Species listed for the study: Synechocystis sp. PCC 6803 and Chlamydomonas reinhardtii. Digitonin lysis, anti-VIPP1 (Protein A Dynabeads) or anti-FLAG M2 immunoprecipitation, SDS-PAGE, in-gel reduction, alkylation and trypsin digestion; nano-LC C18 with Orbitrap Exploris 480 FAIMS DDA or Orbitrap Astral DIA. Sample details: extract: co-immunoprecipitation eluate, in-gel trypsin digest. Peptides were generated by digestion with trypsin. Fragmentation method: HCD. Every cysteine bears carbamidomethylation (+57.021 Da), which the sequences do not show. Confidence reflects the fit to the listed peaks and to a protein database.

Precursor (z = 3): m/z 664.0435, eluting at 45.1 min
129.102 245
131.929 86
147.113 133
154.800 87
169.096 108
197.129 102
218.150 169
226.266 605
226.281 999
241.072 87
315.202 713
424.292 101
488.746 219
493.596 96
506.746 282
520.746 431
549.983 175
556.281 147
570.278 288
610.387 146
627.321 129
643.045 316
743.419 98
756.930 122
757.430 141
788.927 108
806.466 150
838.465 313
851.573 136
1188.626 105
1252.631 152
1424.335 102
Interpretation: IREDLM[+15.9949]EHVIKPVVPAK, probability 0.99
Monoisotopic mass: 1989.1081 Da
Precursor mass error: +0.3 ppm
Share of listed intensity explained: 41%
Cleavages seen: 8 of 16
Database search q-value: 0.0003
Protein match: S-adenosylmethionine synthase (METM, A8HYU5)
Location: 209-225
Taxon: Chlamydomonas reinhardtii
Observed mass: 1989.109 Da
Order not shown by the fragments: I1-H8, P12-V13
Marked peaks:
m/z 129.102: y1-18
m/z 147.113: y1
m/z 218.150: y2
m/z 315.202: y3
m/z 424.292: int KPVV
m/z 520.746: b8^2
m/z 570.278: b9^2
m/z 610.387: y6
m/z 788.927: b13^2
m/z 838.465: b14^2
m/z 851.573: y8
m/z 1252.631: b10